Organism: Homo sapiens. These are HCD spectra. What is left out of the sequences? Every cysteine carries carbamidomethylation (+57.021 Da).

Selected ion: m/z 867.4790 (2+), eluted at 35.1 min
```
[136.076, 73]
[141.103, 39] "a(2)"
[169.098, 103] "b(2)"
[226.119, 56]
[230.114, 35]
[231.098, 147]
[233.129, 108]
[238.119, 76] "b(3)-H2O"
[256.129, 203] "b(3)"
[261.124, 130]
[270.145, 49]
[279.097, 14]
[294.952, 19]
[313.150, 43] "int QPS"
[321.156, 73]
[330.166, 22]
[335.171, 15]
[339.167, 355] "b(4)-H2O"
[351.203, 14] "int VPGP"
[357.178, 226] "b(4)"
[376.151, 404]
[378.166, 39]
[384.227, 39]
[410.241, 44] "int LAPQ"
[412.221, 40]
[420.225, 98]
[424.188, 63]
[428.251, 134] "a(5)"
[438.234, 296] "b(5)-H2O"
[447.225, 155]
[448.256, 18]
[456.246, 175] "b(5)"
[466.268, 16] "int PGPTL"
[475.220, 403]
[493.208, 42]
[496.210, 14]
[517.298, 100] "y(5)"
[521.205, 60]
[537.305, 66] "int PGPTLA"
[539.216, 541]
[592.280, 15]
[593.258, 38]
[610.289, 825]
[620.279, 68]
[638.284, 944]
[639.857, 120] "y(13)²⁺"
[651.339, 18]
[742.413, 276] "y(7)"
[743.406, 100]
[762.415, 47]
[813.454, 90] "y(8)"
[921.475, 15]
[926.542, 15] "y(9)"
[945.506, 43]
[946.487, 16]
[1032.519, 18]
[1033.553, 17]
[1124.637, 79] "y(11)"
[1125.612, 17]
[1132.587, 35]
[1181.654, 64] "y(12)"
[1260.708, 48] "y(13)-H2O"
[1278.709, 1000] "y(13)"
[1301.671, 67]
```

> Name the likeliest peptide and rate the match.
PASTVPGPTLAPQPSSVK - almost certain

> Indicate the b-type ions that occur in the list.
b2, b3, b4 and b5.

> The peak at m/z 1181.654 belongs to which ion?
m/z 1181.654: y(12), the last 12 residues (GPTLAPQPSSVK), charge 1+.

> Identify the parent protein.
Lysosome-associated membrane glycoprotein 3 (LAMP3, Q9UQV4), residues 207 to 224.